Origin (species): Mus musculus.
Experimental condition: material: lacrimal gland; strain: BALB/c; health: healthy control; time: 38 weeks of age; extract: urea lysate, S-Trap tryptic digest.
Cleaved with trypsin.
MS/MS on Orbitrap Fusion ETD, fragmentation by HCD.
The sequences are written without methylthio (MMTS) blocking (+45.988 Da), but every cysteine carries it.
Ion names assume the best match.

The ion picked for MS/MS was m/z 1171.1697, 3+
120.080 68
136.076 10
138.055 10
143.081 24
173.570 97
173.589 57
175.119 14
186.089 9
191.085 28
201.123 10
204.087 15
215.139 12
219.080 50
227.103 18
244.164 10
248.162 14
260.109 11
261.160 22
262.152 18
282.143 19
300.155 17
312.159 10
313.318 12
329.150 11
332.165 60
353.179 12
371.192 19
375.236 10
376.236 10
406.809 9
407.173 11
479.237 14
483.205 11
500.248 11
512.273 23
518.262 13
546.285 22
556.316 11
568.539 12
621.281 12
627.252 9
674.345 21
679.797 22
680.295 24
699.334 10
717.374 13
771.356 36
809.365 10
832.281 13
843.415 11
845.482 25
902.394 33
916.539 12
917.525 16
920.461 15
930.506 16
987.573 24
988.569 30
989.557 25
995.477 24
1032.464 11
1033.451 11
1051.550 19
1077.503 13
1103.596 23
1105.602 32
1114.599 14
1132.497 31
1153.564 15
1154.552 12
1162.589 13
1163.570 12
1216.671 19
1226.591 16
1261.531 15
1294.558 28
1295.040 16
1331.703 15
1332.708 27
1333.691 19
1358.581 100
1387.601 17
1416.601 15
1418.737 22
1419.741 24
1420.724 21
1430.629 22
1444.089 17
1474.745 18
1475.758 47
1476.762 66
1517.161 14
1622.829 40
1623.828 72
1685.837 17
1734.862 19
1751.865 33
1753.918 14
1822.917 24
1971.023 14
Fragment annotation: y2 (248.162); y4 (512.273); y7 (771.356); y8 (902.394); y10 (1132.497); y11 (1261.531); y12 (1358.581); y12^2 (679.797); y23^2 (1294.558); y24^2 (1387.601); y26^2 (1517.161); b2 (219.080); b3 (332.165); b4 (479.237); b17-17^2 (1033.451); a2 (191.085); internal-GQ(deam)I (300.155); internal-FMQ (407.173); Imm-F (120.080); Imm-Y (136.076); y12^2 M+1 (680.295)
Best match: SMLFMQWGQ(deam)IVDHDMDFAPETEMGSDTYTK - tentative; alternatively SMLFMQWGQIVDHDMDFAPETEMGSDTYTK at M+1 - doubtful
The extra dalton could be deamidation or an isotope peak.
Observed mass: 3510.487 Da